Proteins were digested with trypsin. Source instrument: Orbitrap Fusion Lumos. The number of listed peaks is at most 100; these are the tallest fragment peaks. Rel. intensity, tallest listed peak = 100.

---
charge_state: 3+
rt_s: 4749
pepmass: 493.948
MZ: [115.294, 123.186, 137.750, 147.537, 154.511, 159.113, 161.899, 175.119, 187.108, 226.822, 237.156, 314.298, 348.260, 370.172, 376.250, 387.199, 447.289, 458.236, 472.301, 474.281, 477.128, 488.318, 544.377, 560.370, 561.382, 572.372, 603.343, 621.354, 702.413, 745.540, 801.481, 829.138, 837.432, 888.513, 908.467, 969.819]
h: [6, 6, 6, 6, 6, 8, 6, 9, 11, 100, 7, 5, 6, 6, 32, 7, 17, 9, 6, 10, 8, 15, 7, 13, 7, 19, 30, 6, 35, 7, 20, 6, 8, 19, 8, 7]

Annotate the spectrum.
m/z 175.119: y1
m/z 348.260: a1
m/z 376.250: b1
m/z 474.281: y3
m/z 544.377: a3
m/z 572.372: b3
m/z 603.343: y4-18
m/z 621.354: y4
m/z 837.432: y6
m/z 908.467: y7

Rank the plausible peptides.
- [+304.2071]-APVAESFIWR (prob. 0.99)

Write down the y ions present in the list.
y1, y3, y4, y6 and y7.